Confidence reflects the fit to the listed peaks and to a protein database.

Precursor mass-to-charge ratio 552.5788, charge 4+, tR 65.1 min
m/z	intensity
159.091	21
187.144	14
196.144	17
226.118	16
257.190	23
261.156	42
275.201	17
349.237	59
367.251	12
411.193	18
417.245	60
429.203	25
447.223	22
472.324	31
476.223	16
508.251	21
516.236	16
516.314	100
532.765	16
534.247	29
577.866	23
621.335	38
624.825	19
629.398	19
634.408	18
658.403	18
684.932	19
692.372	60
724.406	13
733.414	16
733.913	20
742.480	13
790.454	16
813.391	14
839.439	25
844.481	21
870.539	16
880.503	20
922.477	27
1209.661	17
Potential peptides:
1. EH[Carbamidomethyl]ALLAFTLGVKQLIVGVNK [40%]
2. [Carbamidomethyl]-EHALLAFTLGVKQLIVGVNK [25%]
The fragments leave the site open.
Measured neutral mass: 2206.286 Da
Peak assignments, taking the likeliest candidate:
261.156: y2
417.245: y4
508.251: b4
516.314: y5
577.866: y11(2+)
621.335: b5
629.398: y6
634.408: y12(2+)
684.932: y13(2+)
692.372: b6
724.406: b13-18(2+)
733.414: b13(2+)
733.913: b13(2+) 13C
742.480: y7
839.439: b7
870.539: y8
922.477: b8-18
1209.661: b11

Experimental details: The biological source of the sample is Drosophila melanogaster. Sample details: material: ovary; genotype: transgenic Zucchini-TurboID; treatment: bait: Zucchini-TurboID; extract: streptavidin-enriched biotinylated peptides. Proteins were proteolysed with trypsin. Instrument = Orbitrap Eclipse; fragmentation = HCD.